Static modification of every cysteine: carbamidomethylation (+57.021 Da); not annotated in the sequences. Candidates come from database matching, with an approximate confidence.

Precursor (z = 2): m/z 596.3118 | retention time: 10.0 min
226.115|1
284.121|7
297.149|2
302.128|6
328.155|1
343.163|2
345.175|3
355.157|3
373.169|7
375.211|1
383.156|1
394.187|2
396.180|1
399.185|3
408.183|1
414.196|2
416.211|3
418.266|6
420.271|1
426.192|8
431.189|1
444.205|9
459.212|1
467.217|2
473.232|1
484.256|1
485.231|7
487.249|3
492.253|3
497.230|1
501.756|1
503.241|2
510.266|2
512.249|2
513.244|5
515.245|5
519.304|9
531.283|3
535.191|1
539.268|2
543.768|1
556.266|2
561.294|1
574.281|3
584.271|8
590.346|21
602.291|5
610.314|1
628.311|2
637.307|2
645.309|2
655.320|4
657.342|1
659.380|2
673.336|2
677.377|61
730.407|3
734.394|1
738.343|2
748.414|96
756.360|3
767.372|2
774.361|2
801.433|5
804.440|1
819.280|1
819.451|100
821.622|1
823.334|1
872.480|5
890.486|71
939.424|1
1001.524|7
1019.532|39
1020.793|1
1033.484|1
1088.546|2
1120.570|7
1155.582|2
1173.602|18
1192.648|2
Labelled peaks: [(418.27, "y4+"), (519.30, "y5+"), (590.35, "y6+"), (677.38, "y7+"), (748.41, "y8+"), (819.45, "y9+"), (890.49, "y10+"), (1019.53, "y11+"), (510.27, "y11++"), (1120.57, "y12+"), (302.13, "b3+"), (373.17, "b4+"), (444.21, "b5+"), (515.25, "b6+"), (774.36, "b9+"), (730.41, "y8-H2O+"), (801.43, "y9-H2O+"), (872.48, "y10-H2O+"), (1001.52, "y11-H2O+"), (501.76, "y11-NH3++"), (284.12, "b3-H2O+"), (355.16, "b4-H2O+"), (426.19, "b5-H2O+"), (497.23, "b6-H2O+"), (584.27, "b7-H2O+"), (345.18, "a4+"), (416.21, "a5+"), (487.25, "a6+")]
Plausible peptides:
* ATEAAASATTAVK, probability 0.99
Modifications: none
Elemental formula: C49H86N14O20
Calculated mass: 1190.6143 Da
Share of listed intensity explained: 81%
From protein: RanBD1 domain-containing protein (PDIGIT_LOCUS5797, A0A9W4XTZ3)
Taxon: Periconia digitata
Measured neutral mass: 1190.609 Da

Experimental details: Organism: Periconia digitata. Sample conditions: strain: Y3 (CNCM I-4278); material: mycelium. Protease: trypsin. Spectra were acquired on timsTOF Pro.